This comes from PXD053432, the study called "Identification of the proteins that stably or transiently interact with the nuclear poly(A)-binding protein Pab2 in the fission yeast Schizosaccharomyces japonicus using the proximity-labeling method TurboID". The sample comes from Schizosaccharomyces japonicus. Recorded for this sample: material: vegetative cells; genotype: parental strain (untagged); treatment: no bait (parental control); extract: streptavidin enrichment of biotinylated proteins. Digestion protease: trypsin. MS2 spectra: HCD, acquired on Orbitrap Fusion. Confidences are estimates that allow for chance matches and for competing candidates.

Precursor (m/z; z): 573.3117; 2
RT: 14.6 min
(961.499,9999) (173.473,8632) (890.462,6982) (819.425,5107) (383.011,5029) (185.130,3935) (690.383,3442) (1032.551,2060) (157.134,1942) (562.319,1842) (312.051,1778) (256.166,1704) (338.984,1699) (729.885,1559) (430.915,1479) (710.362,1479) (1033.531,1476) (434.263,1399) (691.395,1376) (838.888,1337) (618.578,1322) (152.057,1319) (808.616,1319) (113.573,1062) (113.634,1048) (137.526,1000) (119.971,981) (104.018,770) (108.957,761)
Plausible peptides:
1. LAAAEQQTVSK: 99%
Elemental formula: C48H84N14O18; Theoretical neutral mass: 1144.6088 Da; Intensity explained: 49%; Bond coverage: 6 of 10; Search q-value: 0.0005; Taxon: Schizosaccharomyces japonicus; Measured neutral mass: 1144.609 Da
Assigned peaks: 157.13 is a2, 185.13 is b2, 256.17 is b3, 434.26 is y4, 562.32 is y5, 690.38 is y6, 819.43 is y7, 890.46 is y8, 961.50 is y9